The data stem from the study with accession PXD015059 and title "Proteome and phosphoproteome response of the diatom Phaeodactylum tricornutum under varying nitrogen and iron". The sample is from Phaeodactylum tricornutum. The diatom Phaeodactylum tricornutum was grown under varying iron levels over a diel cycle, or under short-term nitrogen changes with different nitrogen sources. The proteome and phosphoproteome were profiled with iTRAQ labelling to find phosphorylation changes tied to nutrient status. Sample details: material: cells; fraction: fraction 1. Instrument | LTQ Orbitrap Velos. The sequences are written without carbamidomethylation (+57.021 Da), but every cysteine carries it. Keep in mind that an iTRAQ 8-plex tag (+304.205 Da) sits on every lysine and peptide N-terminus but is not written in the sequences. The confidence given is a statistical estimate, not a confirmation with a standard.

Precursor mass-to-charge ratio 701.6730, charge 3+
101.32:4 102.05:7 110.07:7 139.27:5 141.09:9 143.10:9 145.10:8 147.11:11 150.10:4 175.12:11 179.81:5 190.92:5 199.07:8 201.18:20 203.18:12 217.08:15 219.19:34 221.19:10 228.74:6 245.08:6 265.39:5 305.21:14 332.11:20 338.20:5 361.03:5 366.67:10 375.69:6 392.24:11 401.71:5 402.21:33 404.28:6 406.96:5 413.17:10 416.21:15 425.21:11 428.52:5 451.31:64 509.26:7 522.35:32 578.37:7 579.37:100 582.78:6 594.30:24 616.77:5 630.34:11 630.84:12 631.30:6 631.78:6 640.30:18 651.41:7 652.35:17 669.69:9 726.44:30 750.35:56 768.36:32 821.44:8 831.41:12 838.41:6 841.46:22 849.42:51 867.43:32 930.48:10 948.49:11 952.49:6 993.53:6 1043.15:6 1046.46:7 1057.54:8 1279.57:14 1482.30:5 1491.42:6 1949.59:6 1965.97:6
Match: unidentified